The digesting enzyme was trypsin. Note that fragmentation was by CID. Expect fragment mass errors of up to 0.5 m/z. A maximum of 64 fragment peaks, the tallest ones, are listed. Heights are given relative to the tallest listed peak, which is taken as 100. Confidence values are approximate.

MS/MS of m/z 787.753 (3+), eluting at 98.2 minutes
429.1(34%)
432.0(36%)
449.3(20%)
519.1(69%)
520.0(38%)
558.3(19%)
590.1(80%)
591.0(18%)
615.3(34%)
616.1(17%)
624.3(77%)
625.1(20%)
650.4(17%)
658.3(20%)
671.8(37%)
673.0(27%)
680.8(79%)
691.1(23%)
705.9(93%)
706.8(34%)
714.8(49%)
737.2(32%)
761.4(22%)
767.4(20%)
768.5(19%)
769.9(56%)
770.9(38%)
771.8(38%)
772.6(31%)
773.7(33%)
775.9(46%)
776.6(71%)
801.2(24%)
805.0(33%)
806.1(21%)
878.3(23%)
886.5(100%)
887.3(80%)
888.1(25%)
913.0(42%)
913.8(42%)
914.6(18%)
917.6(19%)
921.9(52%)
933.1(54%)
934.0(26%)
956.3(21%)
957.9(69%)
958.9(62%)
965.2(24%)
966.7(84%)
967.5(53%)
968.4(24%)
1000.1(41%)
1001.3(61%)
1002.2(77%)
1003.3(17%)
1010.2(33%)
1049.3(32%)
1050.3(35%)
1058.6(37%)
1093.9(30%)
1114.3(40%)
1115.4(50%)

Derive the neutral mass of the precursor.
First m/z − 1.00728, then × 3: 2360.237 Da.

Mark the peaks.
  432.0 y4
  519.1 y5
  590.1 y6
  691.1 y7
  624.3 y12^2
  680.8 y13^2
  737.2 y14^2
  966.7 y18^2
  1010.2 y19^2
  429.1 b4
  801.2 b7
  1001.3 b9
  658.3 b12^2
  714.8 b13^2
  886.5 b16^2
  921.9 b17^2
  965.2 b18^2
  1058.6 b20^2
  1093.9 b21^2
  558.3 y11-H2O^2
  956.3 b18-H2O^2
  591.0 y6+i

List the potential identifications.
- IDLSPFQSLINSLQNTASSVAR (99%)

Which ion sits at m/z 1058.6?
The peak at m/z 1058.6 is assigned to b20^2, which represents the first 20 residues (IDLSPFQSLINSLQNTASSV), charge 2+.

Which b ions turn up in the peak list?
b4, b7, b9, b12, b13, b16, b17, b18, b20 and b21.

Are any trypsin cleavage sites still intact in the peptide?
The peptide contains none.

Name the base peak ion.
m/z 886.5 corresponds to b16^2, i.e. the first 16 residues (IDLSPFQSLINSLQNT), charge 2+.